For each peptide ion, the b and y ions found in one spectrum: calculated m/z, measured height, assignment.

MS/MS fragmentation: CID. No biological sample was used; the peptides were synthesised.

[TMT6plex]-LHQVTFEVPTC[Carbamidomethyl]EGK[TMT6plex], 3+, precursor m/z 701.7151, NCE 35
304.690 ; intensité 0.010 (b3 2+) | 354.224 ; intensité 0.020 (b4 2+) | 361.689 ; intensité 0.040 (y4 2+) | 376.276 ; intensité 0.060 (y1) | 404.748 ; intensité 0.050 (b5 2+) | 433.297 ; intensité 0.200 (y2) |
460.739 ; intensité 0.720 (y6 2+) | 478.282 ; intensité 0.050 (b6 2+) | 480.313 ; intensité 0.020 (b2) | 510.273 ; intensité 0.140 (y7 2+) | 542.803 ; intensité 0.670 (b7 2+) | 562.340 ; intensité 0.130 (y3) |
592.337 ; intensité 1.000 (b8 2+) | 608.372 ; intensité 0.020 (b3) | 640.864 ; intensité 0.060 (b9 2+) | 648.329 ; intensité 0.020 (y9 2+) | 691.388 ; intensité 0.040 (b10 2+) | 707.440 ; intensité 0.040 (b4) |
722.370 ; intensité 0.100 (y4) | 771.403 ; intensité 0.070 (b11 2+) | 808.488 ; intensité 0.030 (b5) | 823.418 ; intensité 0.060 (y5) | 835.924 ; intensité 0.200 (b12 2+) | 864.435 ; intensité 0.040 (b13 2+) |
920.471 ; intensité 0.990 (y6) | 955.556 ; intensité 0.020 (b6) | 1019.539 ; intensité 0.050 (y7) | 1084.599 ; intensité 0.060 (b7) | 1148.582 ; intensité 0.010 (y8) | 1183.667 ; intensité 0.380 (b8)

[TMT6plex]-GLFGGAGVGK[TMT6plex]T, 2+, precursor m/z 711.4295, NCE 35
287.192 ; intensité 0.150 (b1) | 400.276 ; intensité 0.310 (b2) | 477.323 ; intensité 0.050 (y2) | 511.795 ; intensité 0.010 (y9 2+) | 534.345 ; intensité 0.310 (y3) | 547.344 ; intensité 0.290 (b3) |
568.337 ; intensité 0.030 (y10 2+) | 604.366 ; intensité 0.170 (b4) | 633.413 ; intensité 0.170 (y4) | 651.900 ; intensité 1.000 (b10 2+) | 661.387 ; intensité 0.460 (b5) | 690.435 ; intensité 0.320 (y5) |
732.424 ; intensité 0.160 (b6) | 761.472 ; intensité 0.090 (y6) | 789.446 ; intensité 0.150 (b7) | 818.493 ; intensité 0.140 (y7) | 875.515 ; intensité 0.370 (y8) | 888.514 ; intensité 0.220 (b8) |
945.536 ; intensité 0.050 (b9) | 1022.583 ; intensité 0.310 (y9) | 1135.667 ; intensité 0.050 (y10)

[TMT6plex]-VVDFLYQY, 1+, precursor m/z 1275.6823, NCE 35
428.307 ; intensité 0.060 (b2) | 543.334 ; intensité 0.580 (b3) | 690.402 ; intensité 0.510 (b4) | 803.486 ; intensité 0.790 (b5) | 966.550 ; intensité 0.780 (b6) | 1094.608 ; intensité 1.000 (b7)

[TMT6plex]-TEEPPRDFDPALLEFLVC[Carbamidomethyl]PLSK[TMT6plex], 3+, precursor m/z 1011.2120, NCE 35
331.218 ; intensité 0.020 (b1) | 376.276 ; intensité 0.210 (y1) | 417.241 ; intensité 0.050 (y5 2+) | 460.260 ; intensité 0.050 (b2) | 463.308 ; intensité 0.120 (y2) | 470.258 ; intensité 0.010 (b6 2+) |
523.318 ; intensité 0.020 (y7 2+) | 527.772 ; intensité 0.240 (b7 2+) | 576.392 ; intensité 0.050 (y3) | 589.303 ; intensité 0.180 (b3) | 596.852 ; intensité 0.030 (y8 2+) | 601.306 ; intensité 0.040 (b8 2+) |
658.820 ; intensité 1.000 (b9 2+) | 661.373 ; intensité 0.020 (y9 2+) | 673.445 ; intensité 0.430 (y4) | 686.356 ; intensité 0.030 (b4) | 707.346 ; intensité 0.040 (b10 2+) | 717.915 ; intensité 0.080 (y10 2+) |
742.865 ; intensité 0.030 (b11 2+) | 774.457 ; intensité 0.040 (y11 2+) | 783.409 ; intensité 0.120 (b5) | 799.407 ; intensité 0.120 (b12 2+) | 809.976 ; intensité 0.040 (y12 2+) | 833.475 ; intensité 0.450 (y5) |
855.949 ; intensité 0.080 (b13 2+) | 858.502 ; intensité 0.070 (y13 2+) | 916.016 ; intensité 0.090 (y14 2+) | 920.470 ; intensité 0.280 (b14 2+) | 932.544 ; intensité 0.310 (y6) | 939.510 ; intensité 0.080 (b6) |
989.550 ; intensité 0.570 (y15 2+) | 994.004 ; intensité 0.570 (b15 2+) | 1045.628 ; intensité 0.070 (y7) | 1047.063 ; intensité 0.030 (y16 2+) | 1050.546 ; intensité 0.330 (b16 2+) | 1054.537 ; intensité 0.050 (b7) |
1100.080 ; intensité 0.400 (b17 2+) | 1125.114 ; intensité 0.030 (y17 2+) | 1173.640 ; intensité 0.030 (y18 2+) | 1180.096 ; intensité 0.420 (b18 2+) | 1192.696 ; intensité 0.110 (y8) | 1201.605 ; intensité 0.020 (b8) |
1222.167 ; intensité 0.080 (y19 2+) | 1228.622 ; intensité 0.040 (b19 2+) | 1285.164 ; intensité 0.090 (b20 2+) | 1286.688 ; intensité 0.030 (y20 2+) | 1316.632 ; intensité 0.120 (b9) | 1321.739 ; intensité 0.040 (y9) |
1328.680 ; intensité 0.070 (b21 2+) | 1351.209 ; intensité 0.020 (y21 2+) | 1413.685 ; intensité 0.010 (b10) | 1434.823 ; intensité 0.030 (y10) | 1547.907 ; intensité 0.020 (y11) | 1597.806 ; intensité 0.010 (b12) |
1710.890 ; intensité 0.010 (b13) | 1715.997 ; intensité 0.290 (y13) | 1978.092 ; intensité 0.040 (y15) | 1987.001 ; intensité 0.010 (b15)

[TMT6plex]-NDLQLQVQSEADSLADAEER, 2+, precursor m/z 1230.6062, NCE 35
459.240 ; intensité 0.231 (b2) | 504.241 ; intensité 0.385 (y4) | 572.324 ; intensité 0.154 (b3) | 619.268 ; intensité 0.077 (y5) | 700.383 ; intensité 0.539 (b4) | 803.389 ; intensité 0.077 (y7) |
813.467 ; intensité 0.231 (b5) | 890.421 ; intensité 1.000 (y8) | 941.525 ; intensité 0.461 (b6) | 1001.490 ; intensité 0.077 (y18 2+) | 1005.448 ; intensité 0.077 (y9) | 1040.594 ; intensité 0.385 (b7) |
1076.485 ; intensité 0.308 (y10) | 1168.652 ; intensité 0.385 (b8) | 1205.528 ; intensité 0.154 (y11) | 1292.560 ; intensité 0.154 (y12) | 1384.727 ; intensité 0.154 (b10) | 1420.619 ; intensité 0.154 (y13) |
1519.687 ; intensité 0.154 (y14) | 1570.791 ; intensité 0.615 (b12) | 1647.746 ; intensité 0.077 (y15) | 1760.830 ; intensité 0.154 (y16) | 1956.971 ; intensité 0.231 (b16)